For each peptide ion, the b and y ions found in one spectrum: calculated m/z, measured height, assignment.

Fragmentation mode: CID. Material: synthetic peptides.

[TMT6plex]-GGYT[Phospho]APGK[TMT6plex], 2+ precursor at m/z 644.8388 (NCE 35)
287.192 4% (b1)
344.213 2% (b2)
376.276 7% (y1)
433.297 3% (y2)
507.276 8% (b3)
530.350 56% (y3)
601.387 100% (y4)
688.290 7% (b4)
759.328 9% (b5)
782.401 1% (y5)
913.402 1% (b7)

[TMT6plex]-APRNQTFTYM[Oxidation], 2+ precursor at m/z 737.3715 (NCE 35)
301.207 15% (b1)
329.117 9% (y2)
430.164 6% (y3)
449.259 6% (b6^2)
522.793 12% (b7^2)
554.361 6% (b3)
573.317 48% (b8^2)
587.271 3% (y9^2)
654.849 100% (b9^2)
668.404 6% (b4)
796.463 6% (b5)
897.510 6% (b6)
1044.579 12% (b7)
1145.626 15% (b8)
1173.536 24% (y9)
1308.690 9% (b9)

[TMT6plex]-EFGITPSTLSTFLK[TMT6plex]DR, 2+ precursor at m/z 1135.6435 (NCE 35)
359.213 8% (b1)
506.281 12% (b2)
563.303 34% (b3)
604.864 3% (y8^2)
647.404 5% (y3)
655.388 1% (y9^2)
676.387 37% (b4)
698.904 1% (y10^2)
747.430 10% (y11^2)
760.488 9% (y4)
777.434 48% (b5)
797.954 8% (y12^2)
854.496 3% (y13^2)
874.487 3% (b6)
883.006 7% (y14^2)
907.556 8% (y5)
956.541 22% (y15^2)
961.519 4% (b7)
991.074 13% (b14^2)
1008.604 8% (y6)
1048.588 57% (b15^2)
1062.567 11% (b8)
1095.636 32% (y7)
1175.651 7% (b9)
1208.720 8% (y8)
1262.683 4% (b10)
1309.768 7% (y9)
1363.731 3% (b11)
1396.800 6% (y10)
1493.853 100% (y11)
1510.799 3% (b12)
1594.900 49% (y12)
1623.883 6% (b13)
1707.984 6% (y13)
1765.006 17% (y14)
1912.074 17% (y15)
1981.141 4% (b14)

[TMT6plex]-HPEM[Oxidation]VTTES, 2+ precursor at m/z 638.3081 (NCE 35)
235.092 2% (y2)
336.140 5% (y3)
367.229 14% (b1)
370.684 10% (b4^2)
420.218 16% (b5^2)
437.188 6% (y4)
470.742 20% (b6^2)
521.265 13% (b7^2)
536.256 2% (y5)
585.787 100% (b8^2)
593.324 6% (b3)
683.292 2% (y6)
740.360 7% (b4)
839.428 28% (b5)
909.387 9% (y8)
940.476 23% (b6)
1041.524 8% (b7)

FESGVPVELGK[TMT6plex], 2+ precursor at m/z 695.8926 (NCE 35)
277.118 4% (b2)
364.150 3% (b3)
376.276 5% (y1)
421.172 2% (b4)
433.297 11% (y2)
436.276 12% (y6^2)
485.810 1% (y7^2)
520.240 24% (b5)
546.381 6% (y3)
557.837 3% (y9^2)
617.293 3% (b6)
622.358 1% (y10^2)
675.424 11% (y4)
716.361 3% (b7)
774.492 1% (y5)
845.404 4% (b8)
871.545 100% (y6)
958.488 5% (b9)
1015.509 2% (b10)
1027.635 1% (y8)
1114.667 1% (y9)

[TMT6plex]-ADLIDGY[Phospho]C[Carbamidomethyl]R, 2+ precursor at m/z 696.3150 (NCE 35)
301.207 8% (b1)
318.104 4% (y4^2)
335.150 1% (y2)
416.234 54% (b2)
432.160 3% (y6^2)
529.318 15% (b3)
546.215 8% (y8^2)
578.179 2% (y3)
635.201 100% (y4)
642.402 47% (b4)
750.228 12% (y5)
757.429 99% (b5)
814.451 5% (b6)
863.312 11% (y6)
976.396 35% (y7)
1057.480 8% (b7)
1091.423 9% (y8)
1217.511 8% (b8)

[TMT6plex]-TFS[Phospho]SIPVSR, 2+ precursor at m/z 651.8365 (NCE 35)
262.151 3% (y2)
286.182 1% (y5^2)
329.698 1% (y6^2)
331.218 9% (b1)
458.272 100% (y4)
478.286 7% (b2)
571.356 10% (y5)
645.285 2% (b3)
658.388 23% (y6)
732.317 8% (b4)
825.387 2% (y7)
845.401 37% (b5)
942.453 1% (b6)
972.455 3% (y8)
1041.522 4% (b7)
1128.554 3% (b8)